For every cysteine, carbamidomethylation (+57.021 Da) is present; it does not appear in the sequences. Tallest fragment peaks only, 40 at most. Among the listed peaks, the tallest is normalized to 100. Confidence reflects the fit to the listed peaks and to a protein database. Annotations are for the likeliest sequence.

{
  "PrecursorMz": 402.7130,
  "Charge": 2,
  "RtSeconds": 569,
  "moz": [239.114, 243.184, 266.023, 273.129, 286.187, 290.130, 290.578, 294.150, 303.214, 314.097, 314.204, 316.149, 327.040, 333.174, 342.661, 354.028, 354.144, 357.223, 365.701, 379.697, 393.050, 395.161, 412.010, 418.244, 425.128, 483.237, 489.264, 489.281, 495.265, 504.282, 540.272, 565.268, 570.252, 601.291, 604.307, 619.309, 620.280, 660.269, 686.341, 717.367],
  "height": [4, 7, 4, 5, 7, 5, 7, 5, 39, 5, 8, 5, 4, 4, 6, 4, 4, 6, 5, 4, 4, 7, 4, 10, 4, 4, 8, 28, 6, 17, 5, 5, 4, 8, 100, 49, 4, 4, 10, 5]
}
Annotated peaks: 303.214 is y(2) +KR; 418.244 is y(3) +D; 489.281 is y(4) +A; 604.307 is y(5) +D; 316.149 is b(3) +SLD; 286.187 is y(2)-NH3
Best candidate: SLDADKR (95%)
Modifications: none
Chemical formula: C32H57N11O13
Calculated monoisotopic mass: 803.4137 Da
Mass error: -2.8 ppm
Matched intensity: 44%
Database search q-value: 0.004
From protein: Beta-glucosidase (CCNA_01019, A0A0H3C8F1)
Residues: 46-52
Observed mass: 803.411 Da
Stretches of unproven order: S1-L2, K6-R7

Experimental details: organism=Caulobacter vibrioides NA1000. Conditions of this sample: strain: NA1000; material: whole cells. The digesting enzyme was trypsin. Instrument: timsTOF Pro.